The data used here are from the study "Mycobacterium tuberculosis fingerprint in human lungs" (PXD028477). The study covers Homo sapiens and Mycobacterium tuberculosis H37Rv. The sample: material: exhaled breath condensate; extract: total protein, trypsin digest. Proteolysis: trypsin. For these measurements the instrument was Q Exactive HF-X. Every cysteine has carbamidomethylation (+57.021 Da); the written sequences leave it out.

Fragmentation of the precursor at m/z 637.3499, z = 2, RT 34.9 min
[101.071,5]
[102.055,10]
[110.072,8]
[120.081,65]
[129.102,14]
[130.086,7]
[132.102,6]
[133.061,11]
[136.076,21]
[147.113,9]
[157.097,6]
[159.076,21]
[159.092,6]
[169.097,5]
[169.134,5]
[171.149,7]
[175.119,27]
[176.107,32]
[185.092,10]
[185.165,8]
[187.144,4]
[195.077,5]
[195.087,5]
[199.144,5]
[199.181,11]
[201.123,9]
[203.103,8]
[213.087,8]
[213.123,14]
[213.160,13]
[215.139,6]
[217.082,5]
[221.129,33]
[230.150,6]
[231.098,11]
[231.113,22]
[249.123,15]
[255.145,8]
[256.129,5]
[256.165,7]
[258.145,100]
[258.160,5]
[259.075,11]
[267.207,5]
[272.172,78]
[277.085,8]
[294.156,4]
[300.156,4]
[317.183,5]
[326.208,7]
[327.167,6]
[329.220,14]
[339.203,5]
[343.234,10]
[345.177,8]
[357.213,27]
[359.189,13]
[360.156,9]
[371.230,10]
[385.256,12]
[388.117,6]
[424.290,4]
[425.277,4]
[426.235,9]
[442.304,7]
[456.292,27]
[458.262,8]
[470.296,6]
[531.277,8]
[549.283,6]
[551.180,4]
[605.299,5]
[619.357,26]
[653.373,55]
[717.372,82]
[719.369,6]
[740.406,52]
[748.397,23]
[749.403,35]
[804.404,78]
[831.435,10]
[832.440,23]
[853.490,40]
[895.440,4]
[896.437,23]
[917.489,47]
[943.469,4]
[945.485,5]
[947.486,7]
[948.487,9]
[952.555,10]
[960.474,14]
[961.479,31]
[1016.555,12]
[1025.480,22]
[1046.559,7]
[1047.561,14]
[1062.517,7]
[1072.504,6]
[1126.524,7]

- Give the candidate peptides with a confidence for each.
  TGVVLSPAGGM[Oxidation]LR
Certainty: high

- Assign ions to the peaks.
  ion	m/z
b2	159.076
y1	175.119
a3	230.150
SPA internal	256.129
GVV internal	256.165
b3	258.145
a4	329.220
b4-H2O	339.203
b4	357.213
y7²⁺	359.189
a5	442.304
b5	470.296
y5	549.283
y7-CH4SO	653.373
y7	717.372
y8-CH4SO	740.406
y8	804.404
y9-CH4SO	853.490
y9	917.489
y10-CH4SO	952.555
y10	1016.555
Probably co-isolated: FTEM[Oxidation]EYAIPR [z=2] - b2 249.123, y2 272.172, y3 385.256, y4 456.292, y5 619.357, y6 748.397, y7 895.440